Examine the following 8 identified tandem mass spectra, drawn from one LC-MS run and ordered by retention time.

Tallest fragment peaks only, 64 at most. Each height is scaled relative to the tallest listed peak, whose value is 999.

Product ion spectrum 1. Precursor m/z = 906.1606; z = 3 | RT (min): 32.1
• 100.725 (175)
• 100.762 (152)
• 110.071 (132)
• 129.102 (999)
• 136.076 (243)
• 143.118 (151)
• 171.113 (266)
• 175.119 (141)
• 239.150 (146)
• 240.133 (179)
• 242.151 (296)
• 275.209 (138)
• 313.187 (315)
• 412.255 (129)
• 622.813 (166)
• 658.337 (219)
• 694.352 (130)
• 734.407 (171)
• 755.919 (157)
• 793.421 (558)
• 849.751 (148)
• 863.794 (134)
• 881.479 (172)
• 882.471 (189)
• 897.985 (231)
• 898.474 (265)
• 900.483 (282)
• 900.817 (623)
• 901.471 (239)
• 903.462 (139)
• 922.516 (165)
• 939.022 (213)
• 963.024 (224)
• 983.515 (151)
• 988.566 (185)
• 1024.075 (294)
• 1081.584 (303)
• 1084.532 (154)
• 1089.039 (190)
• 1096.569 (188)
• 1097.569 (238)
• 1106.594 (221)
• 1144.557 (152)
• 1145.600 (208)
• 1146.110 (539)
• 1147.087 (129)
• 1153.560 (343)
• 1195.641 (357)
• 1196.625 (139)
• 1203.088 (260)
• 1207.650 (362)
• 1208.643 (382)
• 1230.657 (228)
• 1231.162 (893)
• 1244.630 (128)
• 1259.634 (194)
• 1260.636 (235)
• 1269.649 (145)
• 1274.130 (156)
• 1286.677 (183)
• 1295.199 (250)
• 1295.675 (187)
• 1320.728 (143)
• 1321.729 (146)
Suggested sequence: KQAVEDAVNEIAKITGQKPSVTYAR (good, 90%)
Peak labels:
175.119 y1
793.421 y7
1106.594 y10
1207.650 y11
1320.728 y12
1145.600 y21^2
1230.657 y23^2
1084.532 b10
898.474 b17^2
239.150 b2-H2O
240.133 b2-NH3
1146.110 b22-NH3^2
900.483 p-NH3^3
313.187 internal KPS
412.255 internal KPSV
136.076 Y immonium
900.817 p-NH3^3 iso1
1208.643 y11 iso1
1321.729 y12 iso1

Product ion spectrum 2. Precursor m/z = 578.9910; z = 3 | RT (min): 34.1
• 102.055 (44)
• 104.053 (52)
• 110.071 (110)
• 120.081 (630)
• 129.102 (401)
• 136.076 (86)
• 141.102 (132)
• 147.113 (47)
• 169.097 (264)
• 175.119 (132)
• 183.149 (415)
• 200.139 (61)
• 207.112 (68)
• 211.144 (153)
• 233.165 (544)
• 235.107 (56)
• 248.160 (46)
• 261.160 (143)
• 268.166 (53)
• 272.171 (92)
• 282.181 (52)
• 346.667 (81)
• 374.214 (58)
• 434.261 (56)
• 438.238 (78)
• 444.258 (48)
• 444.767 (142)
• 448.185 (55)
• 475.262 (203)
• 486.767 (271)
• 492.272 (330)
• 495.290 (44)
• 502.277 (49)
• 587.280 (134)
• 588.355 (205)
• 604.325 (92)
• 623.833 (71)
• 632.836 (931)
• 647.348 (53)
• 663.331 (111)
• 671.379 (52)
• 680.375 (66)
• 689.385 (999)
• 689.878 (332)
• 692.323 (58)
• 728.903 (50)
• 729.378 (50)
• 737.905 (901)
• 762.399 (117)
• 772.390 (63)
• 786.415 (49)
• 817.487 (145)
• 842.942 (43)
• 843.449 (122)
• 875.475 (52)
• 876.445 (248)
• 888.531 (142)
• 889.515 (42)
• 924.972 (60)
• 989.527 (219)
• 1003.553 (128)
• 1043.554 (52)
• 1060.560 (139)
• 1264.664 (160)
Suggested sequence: FLPLGGFDAKTLTAQR (firm, 99%)
Peak labels:
175.119 y1
374.214 y3
475.262 y4
817.487 y7
888.531 y8
444.767 y8^2
1003.553 y9
502.277 y9^2
604.325 y11^2
1264.664 y12
632.836 y12^2
737.905 y14^2
492.272 y14^3
261.160 b2
671.379 y6-H2O
623.833 y12-H2O^2
680.375 y13-H2O^2
728.903 y14-H2O^2
233.165 a2
183.149 internal LP-CO
200.139 internal AK
211.144 internal LP
268.166 internal PLG
587.280 internal PLGGFD
120.081 F immonium

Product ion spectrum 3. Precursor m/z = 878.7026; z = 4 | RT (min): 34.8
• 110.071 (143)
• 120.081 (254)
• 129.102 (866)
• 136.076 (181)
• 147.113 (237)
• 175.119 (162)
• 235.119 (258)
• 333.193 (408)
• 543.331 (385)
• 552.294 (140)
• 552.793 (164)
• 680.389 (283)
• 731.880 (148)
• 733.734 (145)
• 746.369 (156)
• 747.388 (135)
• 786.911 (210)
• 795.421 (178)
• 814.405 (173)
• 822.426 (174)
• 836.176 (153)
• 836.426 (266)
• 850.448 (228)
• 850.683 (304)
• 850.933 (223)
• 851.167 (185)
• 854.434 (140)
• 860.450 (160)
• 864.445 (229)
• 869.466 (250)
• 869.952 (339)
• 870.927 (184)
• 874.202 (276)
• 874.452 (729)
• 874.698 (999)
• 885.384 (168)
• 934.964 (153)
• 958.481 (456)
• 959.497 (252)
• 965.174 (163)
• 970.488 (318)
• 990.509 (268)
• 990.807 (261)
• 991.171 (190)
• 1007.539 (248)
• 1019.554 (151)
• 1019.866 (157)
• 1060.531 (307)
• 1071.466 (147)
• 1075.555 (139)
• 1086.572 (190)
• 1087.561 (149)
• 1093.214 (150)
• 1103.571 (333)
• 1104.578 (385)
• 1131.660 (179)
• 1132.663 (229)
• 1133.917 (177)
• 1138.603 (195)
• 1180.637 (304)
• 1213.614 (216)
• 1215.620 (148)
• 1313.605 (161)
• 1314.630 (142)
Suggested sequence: LGNGNYHEWIEGKEKLAPIFEKYDHPLWK (firm, 99%)
Peak labels:
147.113 y1
333.193 y2
543.331 y4
680.389 y5
795.421 y6
958.481 y7
1086.572 y8
1215.620 y9
786.911 y12^2
822.426 y13^2
1007.539 y16^2
733.734 y18^3
965.174 y23^3
836.176 y27^4
885.384 b8
1071.466 b9
1313.605 b11
934.964 b16^2
970.488 b17^2
1075.555 b19^2
1213.614 b21^2
1060.531 b27^3
129.102 y1-H2O
874.202 p-H2O^4
874.452 p-NH3^4
235.119 internal HP
110.071 H immonium
120.081 F immonium
136.076 Y immonium
836.426 y27^4 iso1
874.698 p-NH3^4 iso1

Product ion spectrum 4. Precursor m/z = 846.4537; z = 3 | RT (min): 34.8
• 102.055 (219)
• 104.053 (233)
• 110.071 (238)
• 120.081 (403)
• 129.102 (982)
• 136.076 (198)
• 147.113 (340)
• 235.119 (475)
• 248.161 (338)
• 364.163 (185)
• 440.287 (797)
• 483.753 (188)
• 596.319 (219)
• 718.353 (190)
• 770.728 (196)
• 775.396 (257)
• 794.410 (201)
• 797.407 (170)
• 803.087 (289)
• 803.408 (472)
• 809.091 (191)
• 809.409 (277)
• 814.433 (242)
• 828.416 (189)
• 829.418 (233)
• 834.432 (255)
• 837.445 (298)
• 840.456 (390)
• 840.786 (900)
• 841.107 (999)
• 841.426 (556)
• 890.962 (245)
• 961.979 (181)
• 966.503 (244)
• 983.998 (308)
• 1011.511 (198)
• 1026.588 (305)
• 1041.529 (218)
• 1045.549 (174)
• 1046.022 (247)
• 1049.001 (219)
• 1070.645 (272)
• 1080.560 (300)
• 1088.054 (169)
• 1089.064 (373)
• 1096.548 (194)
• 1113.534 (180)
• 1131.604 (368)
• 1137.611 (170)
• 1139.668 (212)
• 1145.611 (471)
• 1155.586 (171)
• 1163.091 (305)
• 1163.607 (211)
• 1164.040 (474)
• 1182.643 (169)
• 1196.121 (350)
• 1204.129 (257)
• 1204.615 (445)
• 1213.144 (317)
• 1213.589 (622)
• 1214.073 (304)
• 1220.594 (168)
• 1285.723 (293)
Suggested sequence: RPLNDLQEMAEGLPIRNAASLTK (good, 90%)
Peak labels:
147.113 y1
248.161 y2
1070.645 y10
596.319 b5
837.445 b7
966.503 b8
483.753 b8^2
1045.549 b19^2
1089.064 b20^2
1145.611 b21^2
1196.121 b22^2
129.102 y1-H2O
1080.560 b20-NH3^2
840.456 p-H2O^3
840.786 p-NH3^3
102.055 E immonium
104.053 M immonium

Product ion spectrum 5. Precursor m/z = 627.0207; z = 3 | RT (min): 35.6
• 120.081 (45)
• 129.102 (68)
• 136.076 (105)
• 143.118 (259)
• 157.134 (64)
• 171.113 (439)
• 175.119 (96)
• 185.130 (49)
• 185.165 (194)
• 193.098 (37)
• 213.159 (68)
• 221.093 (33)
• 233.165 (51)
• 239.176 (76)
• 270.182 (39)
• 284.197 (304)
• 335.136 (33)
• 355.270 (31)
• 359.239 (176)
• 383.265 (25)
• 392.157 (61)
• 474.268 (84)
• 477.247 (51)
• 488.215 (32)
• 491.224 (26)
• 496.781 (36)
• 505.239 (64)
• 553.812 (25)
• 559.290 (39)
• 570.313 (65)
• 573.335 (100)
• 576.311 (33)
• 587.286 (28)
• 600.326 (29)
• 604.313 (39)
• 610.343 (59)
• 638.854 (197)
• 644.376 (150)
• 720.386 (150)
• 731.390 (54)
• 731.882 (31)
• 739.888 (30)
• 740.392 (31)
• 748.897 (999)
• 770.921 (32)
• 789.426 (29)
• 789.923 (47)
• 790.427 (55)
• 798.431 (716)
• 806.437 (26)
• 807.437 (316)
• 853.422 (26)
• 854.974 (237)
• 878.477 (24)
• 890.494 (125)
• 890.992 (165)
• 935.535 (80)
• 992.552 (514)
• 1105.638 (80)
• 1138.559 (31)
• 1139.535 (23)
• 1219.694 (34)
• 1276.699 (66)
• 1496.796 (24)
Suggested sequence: VAIVGYGNIGKYAVDALR (firm, 99%)
Peak labels:
175.119 y1
359.239 y3
474.268 y4
573.335 y5
644.376 y6
807.437 y7
935.535 y8
992.552 y9
496.781 y9^2
1105.638 y10
610.343 y11^2
1276.699 y12
638.854 y12^2
720.386 y13^2
1496.796 y14
748.897 y14^2
798.431 y15^2
854.974 y16^2
890.494 y17^2
171.113 b2
284.197 b3
383.265 b4
789.426 y7-H2O
739.888 y14-H2O^2
789.923 y15-NH3^2
143.118 a2
355.270 a4
157.134 internal AI-CO
185.130 internal AI
185.165 internal IV-CO
193.098 internal GY-CO
213.159 internal IV
221.093 internal GY
270.182 internal IVG
335.136 internal YGN
392.157 internal GYGN
136.076 Y immonium
740.392 y14-H2O^2 iso1
790.427 y15-NH3^2 iso1
890.992 y17^2 iso1

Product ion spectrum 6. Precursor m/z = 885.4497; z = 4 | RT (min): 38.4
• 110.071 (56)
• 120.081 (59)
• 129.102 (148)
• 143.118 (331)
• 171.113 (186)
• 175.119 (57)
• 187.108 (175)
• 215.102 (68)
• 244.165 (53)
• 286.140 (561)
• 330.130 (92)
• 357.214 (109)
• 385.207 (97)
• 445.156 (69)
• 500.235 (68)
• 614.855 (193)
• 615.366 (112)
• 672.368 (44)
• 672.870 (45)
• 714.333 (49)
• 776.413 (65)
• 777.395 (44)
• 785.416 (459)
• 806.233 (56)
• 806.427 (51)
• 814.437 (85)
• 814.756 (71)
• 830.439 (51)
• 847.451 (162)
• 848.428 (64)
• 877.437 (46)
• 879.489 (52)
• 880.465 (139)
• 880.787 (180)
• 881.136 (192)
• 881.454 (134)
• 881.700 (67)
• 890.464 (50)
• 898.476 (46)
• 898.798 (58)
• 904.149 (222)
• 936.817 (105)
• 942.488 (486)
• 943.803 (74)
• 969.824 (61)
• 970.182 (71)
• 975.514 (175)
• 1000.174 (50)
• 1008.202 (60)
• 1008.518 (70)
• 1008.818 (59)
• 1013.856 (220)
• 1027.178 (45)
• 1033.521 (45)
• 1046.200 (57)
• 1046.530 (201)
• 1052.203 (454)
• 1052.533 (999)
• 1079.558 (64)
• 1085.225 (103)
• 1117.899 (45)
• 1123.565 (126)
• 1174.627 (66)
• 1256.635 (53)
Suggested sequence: GLDVDDVDAVVNFELPRDPEDYVHRIGRTAR (good, 90%)
Peak labels:
175.119 y1
614.855 y10^2
672.368 y11^2
785.416 y13^2
776.413 y19^3
847.451 y21^3
880.465 y22^3
904.149 y23^3
942.488 y24^3
975.514 y25^3
1013.856 y26^3
1052.203 y27^3
1085.225 y28^3
1123.565 y29^3
171.113 b2
286.140 b3
385.207 b4
500.235 b5
714.333 b7
143.118 a2
357.214 a4
187.108 internal DV-CO
215.102 internal DV
330.130 internal DVD
445.156 internal DVDD
110.071 H immonium
120.081 F immonium
672.870 y11^2 iso1
1052.533 y27^3 iso1

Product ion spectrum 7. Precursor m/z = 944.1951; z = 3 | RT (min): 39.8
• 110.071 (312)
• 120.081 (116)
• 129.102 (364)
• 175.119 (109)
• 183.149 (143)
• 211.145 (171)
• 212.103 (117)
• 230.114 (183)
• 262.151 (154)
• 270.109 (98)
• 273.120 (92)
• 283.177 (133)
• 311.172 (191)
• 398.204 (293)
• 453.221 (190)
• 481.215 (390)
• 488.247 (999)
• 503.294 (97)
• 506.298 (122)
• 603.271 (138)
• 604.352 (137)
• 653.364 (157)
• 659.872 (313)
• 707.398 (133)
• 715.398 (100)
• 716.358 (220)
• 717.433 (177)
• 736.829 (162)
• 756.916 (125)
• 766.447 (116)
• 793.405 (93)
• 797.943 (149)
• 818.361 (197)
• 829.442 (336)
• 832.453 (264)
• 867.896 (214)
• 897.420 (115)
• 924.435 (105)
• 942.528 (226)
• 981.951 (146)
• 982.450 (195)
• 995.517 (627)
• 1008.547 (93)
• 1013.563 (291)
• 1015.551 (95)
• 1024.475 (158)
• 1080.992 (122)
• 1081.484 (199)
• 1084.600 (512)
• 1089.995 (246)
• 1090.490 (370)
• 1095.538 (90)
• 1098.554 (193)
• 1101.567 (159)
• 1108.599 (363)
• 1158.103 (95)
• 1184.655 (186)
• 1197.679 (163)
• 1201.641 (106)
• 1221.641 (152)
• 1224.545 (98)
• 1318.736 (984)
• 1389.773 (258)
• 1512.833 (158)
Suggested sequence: AGTVTEEKKPVTTVAPLLYDLTSLQR (good, 90%)
Peak labels:
175.119 y1
503.294 y4
717.433 y6
832.453 y7
995.517 y8
1108.599 y9
1318.736 y11
659.872 y11^2
1389.773 y12
230.114 b3
1512.833 b15
756.916 b15^2
212.103 b3-H2O
311.172 b4-H2O

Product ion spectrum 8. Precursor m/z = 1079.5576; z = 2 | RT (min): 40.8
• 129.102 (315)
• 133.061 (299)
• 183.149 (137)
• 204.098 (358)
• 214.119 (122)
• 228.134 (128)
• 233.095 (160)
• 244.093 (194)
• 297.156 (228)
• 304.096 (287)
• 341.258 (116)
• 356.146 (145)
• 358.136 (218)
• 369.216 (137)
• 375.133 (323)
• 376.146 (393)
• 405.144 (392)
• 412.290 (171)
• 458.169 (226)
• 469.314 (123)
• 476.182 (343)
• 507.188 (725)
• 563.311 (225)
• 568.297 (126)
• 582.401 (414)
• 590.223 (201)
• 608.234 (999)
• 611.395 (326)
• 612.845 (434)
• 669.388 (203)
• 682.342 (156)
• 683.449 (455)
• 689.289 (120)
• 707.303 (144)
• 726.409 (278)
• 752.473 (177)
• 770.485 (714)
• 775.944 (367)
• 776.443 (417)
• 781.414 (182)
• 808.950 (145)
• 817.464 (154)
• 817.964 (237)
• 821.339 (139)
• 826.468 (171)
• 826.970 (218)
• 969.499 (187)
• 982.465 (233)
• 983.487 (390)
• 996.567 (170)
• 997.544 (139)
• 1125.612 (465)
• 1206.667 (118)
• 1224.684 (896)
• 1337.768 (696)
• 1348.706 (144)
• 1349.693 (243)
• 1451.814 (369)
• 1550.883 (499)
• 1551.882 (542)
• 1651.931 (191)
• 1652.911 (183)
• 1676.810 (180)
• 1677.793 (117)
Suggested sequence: KVLAGLTSPEEVLNVTMGDAN (firm, 99%)
Peak labels:
133.061 y1
204.098 y2
376.146 y4
507.188 y5
608.234 y6
707.303 y7
821.339 y8
341.258 b3
412.290 b4
469.314 b5
582.401 b6
683.449 b7
770.485 b8
996.567 b10
1125.612 b11
563.311 b11^2
1224.684 b12
612.845 b12^2
1337.768 b13
669.388 b13^2
1451.814 b14
726.409 b14^2
1550.883 b15
775.944 b15^2
1651.931 b16
826.468 b16^2
358.136 y4-H2O
590.223 y6-H2O
689.289 y7-H2O
752.473 b8-H2O
1206.667 b12-H2O
817.464 b16-H2O^2
969.499 b19-NH3^2
214.119 internal NV
228.134 internal LN
233.095 internal TM
244.093 internal GDA
304.096 internal MGD
356.146 internal PEE
375.133 internal MGDA
405.144 internal TMGD
568.297 internal PEEVL
682.342 internal PEEVLN
776.443 b15^2 iso1
817.964 b16-H2O^2 iso1
826.970 b16^2 iso1
1551.882 b15 iso1

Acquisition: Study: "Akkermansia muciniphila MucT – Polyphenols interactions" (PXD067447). organism=Akkermansia muciniphila ATCC BAA-835. Recorded for this sample: strain: MucT (ATCC BAA-835); material: cells; medium: basal medium; treatment: vehicle control; time: 21 h. The protein sample was treated with trypsin for digestion. The mass spectrometer used was Orbitrap Exploris 480, with HCD as the fragmentation method.